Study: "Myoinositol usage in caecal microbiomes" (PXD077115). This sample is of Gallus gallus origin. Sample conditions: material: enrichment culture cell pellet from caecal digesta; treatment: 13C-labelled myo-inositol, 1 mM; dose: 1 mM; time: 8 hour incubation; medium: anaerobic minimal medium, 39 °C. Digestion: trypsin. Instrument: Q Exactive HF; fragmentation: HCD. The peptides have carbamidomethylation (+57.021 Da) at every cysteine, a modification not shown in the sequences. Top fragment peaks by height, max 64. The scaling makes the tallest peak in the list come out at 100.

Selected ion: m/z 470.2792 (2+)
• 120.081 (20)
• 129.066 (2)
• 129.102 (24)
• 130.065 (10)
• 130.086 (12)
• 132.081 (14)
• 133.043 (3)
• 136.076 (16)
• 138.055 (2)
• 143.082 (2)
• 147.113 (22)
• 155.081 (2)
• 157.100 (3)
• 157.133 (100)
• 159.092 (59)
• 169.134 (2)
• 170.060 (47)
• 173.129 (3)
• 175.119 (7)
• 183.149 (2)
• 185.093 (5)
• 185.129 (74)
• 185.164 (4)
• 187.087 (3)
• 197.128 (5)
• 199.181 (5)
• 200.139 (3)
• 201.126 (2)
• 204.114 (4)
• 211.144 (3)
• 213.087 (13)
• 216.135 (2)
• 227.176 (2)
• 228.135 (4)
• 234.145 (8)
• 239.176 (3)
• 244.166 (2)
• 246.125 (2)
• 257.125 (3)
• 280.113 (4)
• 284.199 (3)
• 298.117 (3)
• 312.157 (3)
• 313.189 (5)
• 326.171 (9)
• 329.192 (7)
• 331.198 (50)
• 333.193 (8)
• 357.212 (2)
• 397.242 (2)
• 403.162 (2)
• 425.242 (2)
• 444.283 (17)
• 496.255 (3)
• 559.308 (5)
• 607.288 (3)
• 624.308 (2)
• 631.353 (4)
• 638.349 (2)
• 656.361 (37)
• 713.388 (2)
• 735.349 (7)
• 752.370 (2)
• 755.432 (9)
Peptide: AIVPDLPSK
How sure: 99%
Mass error: +0.2 ppm | Backbone bonds with an ion: 7 of 8 | Protein match: Amino acid transporter heavy chain SLC3A1 (SLC3A1, E1C011) | Precursor neutral mass: 938.544 Da | Order taken from the database: A1-I2
Fragment matches: y1-H2O = 129.102; y1-NH3 = 130.086; y1 = 147.113; a2 = 157.133; VP-CO internal = 169.134; LP-CO internal = 183.149; PS internal = 185.093; b2 = 185.129; VP internal = 197.128; LP internal = 211.144; PD internal = 213.087; y2-H2O = 216.135; y2 = 234.145; b3 = 284.199; VPD internal = 312.157; y3-H2O = 313.189; PDL internal = 326.171; y3 = 331.198; IVPD internal = 425.242; y4 = 444.283; y5 = 559.308; y6-H2O = 638.349; y6 = 656.361; y7 = 755.432